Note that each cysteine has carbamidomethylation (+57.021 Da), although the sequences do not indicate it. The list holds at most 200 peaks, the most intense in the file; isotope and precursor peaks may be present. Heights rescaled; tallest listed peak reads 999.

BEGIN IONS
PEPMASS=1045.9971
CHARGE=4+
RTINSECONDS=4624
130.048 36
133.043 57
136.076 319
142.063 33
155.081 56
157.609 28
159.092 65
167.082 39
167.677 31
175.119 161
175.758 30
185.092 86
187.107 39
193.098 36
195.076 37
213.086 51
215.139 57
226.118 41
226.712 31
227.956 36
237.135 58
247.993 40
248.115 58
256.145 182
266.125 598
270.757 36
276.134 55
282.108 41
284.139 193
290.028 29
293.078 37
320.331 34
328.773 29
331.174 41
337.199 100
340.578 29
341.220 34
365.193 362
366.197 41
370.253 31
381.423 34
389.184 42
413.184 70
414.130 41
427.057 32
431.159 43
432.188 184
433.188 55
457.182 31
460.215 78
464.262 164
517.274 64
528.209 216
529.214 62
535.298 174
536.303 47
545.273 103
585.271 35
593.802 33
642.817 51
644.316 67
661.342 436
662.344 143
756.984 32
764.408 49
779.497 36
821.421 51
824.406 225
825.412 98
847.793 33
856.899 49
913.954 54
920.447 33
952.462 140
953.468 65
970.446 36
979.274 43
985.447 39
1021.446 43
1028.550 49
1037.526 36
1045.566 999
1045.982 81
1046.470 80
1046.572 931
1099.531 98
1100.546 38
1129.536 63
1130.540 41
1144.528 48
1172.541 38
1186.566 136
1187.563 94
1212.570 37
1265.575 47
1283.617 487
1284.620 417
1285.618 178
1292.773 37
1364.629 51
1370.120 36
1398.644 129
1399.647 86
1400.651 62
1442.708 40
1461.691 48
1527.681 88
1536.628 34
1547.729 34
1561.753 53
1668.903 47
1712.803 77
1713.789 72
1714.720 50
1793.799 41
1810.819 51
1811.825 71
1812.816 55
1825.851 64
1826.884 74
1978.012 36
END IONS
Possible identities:
1. GAHVVAGTAGYCFGNLHIPGYNLPWEDPSFQYPGNFAR at M+1 (90%)
Molecular formula: C193H267N51O53S
Explained intensity: 61%
Backbone bonds with an ion: 18 of 37
Protein match: Phosphoribosylformylglycinamidine synthase (PFAS, O15067)
Protein positions: 340-377
Order not shown by the fragments: G1-H3, G7-A9, Y11-C12, F13-H17, I18-L23, P24-W25, P33-A37
Fragment annotation:
175.119  y1 +R
661.342  y6
331.174  y6 2+
824.406  y7 +Y
952.462  y8 +Q
1099.531  y9 +F
1186.566  y10 +S
1283.617  y11 +P
1398.644  y12 +D
1527.681  y13 +E
1810.819  y15 +PW
266.125  b3 +GAH
365.193  b4 +V
464.262  b5 +V
535.298  b6 +A
764.408  b9 +GTA
821.421  b10 +G
1144.528  b12 +YC
1712.803  b17
856.899  b17 2+
644.316  y6-NH3
585.271  y10-NH3 2+
1793.799  y15-NH3
248.115  b3-H2O
337.199  a4
155.081  internal PG
167.082  internal PS-H2O
185.092  internal PS
213.086  internal DP
237.135  internal HV
256.145  internal PW-CO
276.134  internal FQ
284.139  internal PW
389.184  internal QYP
413.184  internal PWE
431.159  internal WED
432.188  internal PGYN
528.209  internal PWED
545.273  internal PGYNL
133.043  Imm-C(cam)
136.076  Imm-Y
159.092  Imm-W
366.197  b4 M+1
433.188  internal PGYN M+1
529.214  internal PWED M+1
536.303  b6 M+1
662.344  y6 M+1
825.412  y7 M+1
953.468  y8 M+1
1187.563  y10 M+1
1284.620  y11 M+1
1285.618  y11 M+2
1399.647  y12 M+1
1400.651  y12 M+2
1811.825  y15 M+1
1812.816  y15 M+2

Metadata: The sample was prepared from Homo sapiens. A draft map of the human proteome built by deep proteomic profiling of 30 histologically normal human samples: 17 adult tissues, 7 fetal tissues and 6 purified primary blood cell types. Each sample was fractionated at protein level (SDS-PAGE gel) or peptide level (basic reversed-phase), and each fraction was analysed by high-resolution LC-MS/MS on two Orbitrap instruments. Sample details: clinical group: histologically normal; time: fetal; material: gut; extract: SDS-PAGE gel protein fractionation; method: gel fractionation, LTQ Orbitrap Velos; fraction: 05. The enzyme used for digestion was trypsin. Method used for fragmentation: HCD.